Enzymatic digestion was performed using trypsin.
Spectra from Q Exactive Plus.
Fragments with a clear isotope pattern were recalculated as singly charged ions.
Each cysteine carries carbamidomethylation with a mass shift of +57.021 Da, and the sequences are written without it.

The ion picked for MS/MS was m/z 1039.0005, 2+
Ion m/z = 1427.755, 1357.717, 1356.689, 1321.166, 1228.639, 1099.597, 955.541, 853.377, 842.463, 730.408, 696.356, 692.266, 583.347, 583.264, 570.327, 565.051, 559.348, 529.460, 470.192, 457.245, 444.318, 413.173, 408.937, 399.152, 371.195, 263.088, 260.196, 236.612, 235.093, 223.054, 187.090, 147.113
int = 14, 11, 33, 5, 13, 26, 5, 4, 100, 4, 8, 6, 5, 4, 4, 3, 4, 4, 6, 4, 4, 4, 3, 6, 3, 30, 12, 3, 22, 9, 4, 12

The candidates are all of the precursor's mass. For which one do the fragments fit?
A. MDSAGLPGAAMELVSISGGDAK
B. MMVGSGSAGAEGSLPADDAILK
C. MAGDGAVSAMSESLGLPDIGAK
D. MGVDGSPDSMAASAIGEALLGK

The answer is B. Compare the matched b and y ions: 1 for A, 11 for B, 2 for C and 1 for D.

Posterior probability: 99%
Peak identities: 842.46 y8 | 1356.69 y14 | 263.09 b2 | 1099.60 y11 | 235.09 a2 | 1427.76 y15 | 1228.64 y12 | 147.11 y1 | 260.20 y2 | 470.19 int. PADDA | 399.15 int. PADD | 955.54 y9 | 559.35 y5 | 444.32 y4